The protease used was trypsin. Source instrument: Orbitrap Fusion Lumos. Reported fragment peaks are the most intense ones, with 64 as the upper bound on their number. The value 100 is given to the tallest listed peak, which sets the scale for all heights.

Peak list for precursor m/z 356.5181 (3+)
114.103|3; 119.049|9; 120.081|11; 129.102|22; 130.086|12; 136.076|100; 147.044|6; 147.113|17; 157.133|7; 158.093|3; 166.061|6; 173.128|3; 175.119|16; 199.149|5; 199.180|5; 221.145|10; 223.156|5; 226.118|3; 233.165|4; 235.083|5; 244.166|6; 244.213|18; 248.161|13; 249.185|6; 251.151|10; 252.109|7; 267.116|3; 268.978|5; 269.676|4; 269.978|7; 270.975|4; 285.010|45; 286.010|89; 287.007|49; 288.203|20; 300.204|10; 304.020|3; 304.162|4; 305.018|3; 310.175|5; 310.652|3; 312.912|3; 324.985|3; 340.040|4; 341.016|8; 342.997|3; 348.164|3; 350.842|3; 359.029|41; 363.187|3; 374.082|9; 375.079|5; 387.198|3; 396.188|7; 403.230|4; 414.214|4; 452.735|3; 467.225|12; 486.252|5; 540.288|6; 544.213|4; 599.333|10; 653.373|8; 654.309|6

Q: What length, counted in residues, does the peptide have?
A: Number of residues: 8.

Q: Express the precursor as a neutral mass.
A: A neutral mass of 1066.532 Da follows from (m/z − 1.00728) × 3.

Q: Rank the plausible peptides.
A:
#1 YNHLHDLR (confidence 99%)

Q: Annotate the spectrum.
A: 136.076 [Y immonium]; 158.093 [y1-NH3]; 175.119 [y1]; 288.203 [y2]; 350.842 [prec-NH3^3]; 403.230 [y3]; 540.288 [y4]; 653.373 [y5]

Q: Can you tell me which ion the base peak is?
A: It is Y immonium at m/z 136.076: the immonium ion of tyrosine.

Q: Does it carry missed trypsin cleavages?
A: Missed sites: 0.

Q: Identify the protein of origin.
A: Ubiquitin carboxyl-terminal hydrolase domain containing protein (EHI_158580, C4M7G2), residues 258 to 265.

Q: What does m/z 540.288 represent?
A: m/z 540.288: y4, the last 4 residues (HDLR), charge 1+.